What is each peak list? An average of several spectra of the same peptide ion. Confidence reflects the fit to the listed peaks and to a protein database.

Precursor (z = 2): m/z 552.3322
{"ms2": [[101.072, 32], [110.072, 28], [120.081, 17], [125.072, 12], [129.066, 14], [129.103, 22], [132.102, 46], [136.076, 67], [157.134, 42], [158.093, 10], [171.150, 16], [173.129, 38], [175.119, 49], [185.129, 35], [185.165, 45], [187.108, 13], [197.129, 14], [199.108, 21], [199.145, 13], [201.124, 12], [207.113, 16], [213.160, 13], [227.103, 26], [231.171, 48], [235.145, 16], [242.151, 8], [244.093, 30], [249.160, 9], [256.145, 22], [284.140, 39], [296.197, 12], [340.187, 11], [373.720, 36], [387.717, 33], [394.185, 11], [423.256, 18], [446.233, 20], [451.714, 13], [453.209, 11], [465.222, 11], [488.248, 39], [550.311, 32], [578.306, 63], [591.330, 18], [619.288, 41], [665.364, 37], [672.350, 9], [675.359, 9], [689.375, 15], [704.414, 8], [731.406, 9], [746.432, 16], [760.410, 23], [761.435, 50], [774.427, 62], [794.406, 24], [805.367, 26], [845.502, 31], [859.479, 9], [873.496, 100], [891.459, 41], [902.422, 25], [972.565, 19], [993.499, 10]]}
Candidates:
1. LAQQHPVVVL	0.99
Formula: C51H86N14O13; Taxon: Escherichia coli; Residues the ladder does not order: L1-A2, Q3-H5
Peak identities: imm(Q) 101.072, imm(H) 110.072, y1 132.102, a2 157.134, b2 185.129, y2-H2O 213.160, y2 231.171, int PVV 296.197, b7++ 387.717, int QQH 394.185, int AQQH 465.222, a5 550.311, b5 578.306, b6 675.359, a7 746.432, b7 774.427, a8 845.502, b8 873.496, b9 972.565

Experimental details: Biological source: Escherichia coli. MS/MS fragmentation: HCD.